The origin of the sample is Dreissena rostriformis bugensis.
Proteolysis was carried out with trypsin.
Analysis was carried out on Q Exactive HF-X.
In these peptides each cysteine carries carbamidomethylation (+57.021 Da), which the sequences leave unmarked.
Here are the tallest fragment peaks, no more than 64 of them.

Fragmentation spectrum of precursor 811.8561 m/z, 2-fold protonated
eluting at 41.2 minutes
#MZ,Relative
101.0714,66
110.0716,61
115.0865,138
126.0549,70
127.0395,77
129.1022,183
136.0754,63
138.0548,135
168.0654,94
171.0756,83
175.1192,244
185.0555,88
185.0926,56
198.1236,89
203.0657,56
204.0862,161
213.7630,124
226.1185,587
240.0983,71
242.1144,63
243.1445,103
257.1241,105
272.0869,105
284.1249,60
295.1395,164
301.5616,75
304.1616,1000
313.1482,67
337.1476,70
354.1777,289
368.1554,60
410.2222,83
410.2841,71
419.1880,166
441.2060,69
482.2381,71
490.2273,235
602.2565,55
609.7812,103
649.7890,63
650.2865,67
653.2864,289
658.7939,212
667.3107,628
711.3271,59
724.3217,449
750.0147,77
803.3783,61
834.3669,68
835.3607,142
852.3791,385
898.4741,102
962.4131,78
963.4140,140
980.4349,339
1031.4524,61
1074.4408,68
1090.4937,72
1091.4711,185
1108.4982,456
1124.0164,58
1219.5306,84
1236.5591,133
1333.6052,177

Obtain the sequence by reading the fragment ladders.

The precursor at m/z 811.8561, charge 2+, has a neutral mass of 1621.698 Da.

y ions: C-terminus first, starting mass water plus a proton (19.018):
y1 175.1192: +156.1014 = R
y2 304.1616: +129.0424 = E
y3 419.1880: +115.0264 = D
y4 490.2273: +71.0393 = A
y5 653.2864: +163.0591 = Y
y6 724.3217: +71.0353 = A
y7 852.3791: +128.0574 = Q
y8 980.4349: +128.0558 = Q
y9 1108.4982: +128.0633 = Q
y10 1236.5591: +128.0609 = Q
y11 1333.6052: +97.0461 = P
What remains between the final y ion and the whole peptide (MH+)? 289.10 = unidentified residues

The steps fix <gap 289.10>PQQQQAYADER, where a mass stands for residues that they leave open.

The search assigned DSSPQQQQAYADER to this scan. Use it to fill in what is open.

289.10: DSS, 289.091 by calculation
Whole peptide: calculated 1621.697 Da, measured 1621.698.

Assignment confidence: high
Annotated peaks:
175.1192,y1
304.1616,y2
419.1880,y3
490.2273,y4
653.2864,y5
724.3217,y6
852.3791,y7
980.4349,y8
1108.4982,y9
1236.5591,y10
1333.6052,y11
667.3107,y11^2+
203.0657,b2
834.3669,y7-18
835.3607,y7-17
963.4140,y8-17
1090.4937,y9-18
1091.4711,y9-17
1219.5306,y10-17
609.7812,y10-18^2+
658.7939,y11-17^2+
185.0555,b2-18
272.0869,b3-18
185.0926,internal-SP
198.1236,internal-PQ-28
226.1185,internal-PQ
257.1241,internal-QQ
295.1395,internal-SPQ-18
313.1482,internal-SPQ
354.1777,internal-PQQ
441.2060,internal-SPQQ
482.2381,internal-PQQQ
101.0714,Q immonium
136.0754,Y immonium